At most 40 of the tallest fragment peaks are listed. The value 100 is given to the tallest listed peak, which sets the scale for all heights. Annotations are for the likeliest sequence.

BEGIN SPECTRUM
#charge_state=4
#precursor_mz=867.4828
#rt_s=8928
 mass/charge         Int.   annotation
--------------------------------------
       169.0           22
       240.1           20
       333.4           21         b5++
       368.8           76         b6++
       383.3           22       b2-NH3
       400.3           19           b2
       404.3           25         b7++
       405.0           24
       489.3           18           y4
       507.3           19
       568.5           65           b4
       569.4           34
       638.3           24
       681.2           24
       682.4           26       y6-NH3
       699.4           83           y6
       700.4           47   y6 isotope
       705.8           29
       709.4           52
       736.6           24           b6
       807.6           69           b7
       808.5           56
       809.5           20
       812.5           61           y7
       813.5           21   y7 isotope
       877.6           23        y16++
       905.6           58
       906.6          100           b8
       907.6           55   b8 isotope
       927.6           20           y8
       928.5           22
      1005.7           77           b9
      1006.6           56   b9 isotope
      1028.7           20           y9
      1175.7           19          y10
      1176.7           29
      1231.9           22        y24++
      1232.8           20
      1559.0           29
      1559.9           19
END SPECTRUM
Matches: {"[+229.1629]-VAPAPAAVVPPTGPGMAPVPT[+27.9949]GVFTDIPISNIR": "unlikely, 30%", "[+229.1629]-VAPAPAAVVPPT[+27.9949]GPGMAPVPTGVFTDIPISNIR": "unlikely, 5%"}
Neutral mass: 3465.902 Da

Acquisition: Species sampled: Homo sapiens. Proteins were digested with trypsin. Tandem mass spectra were obtained on Orbitrap Fusion by means of HCD fragmentation. Fragment tolerance: 0.5 m/z.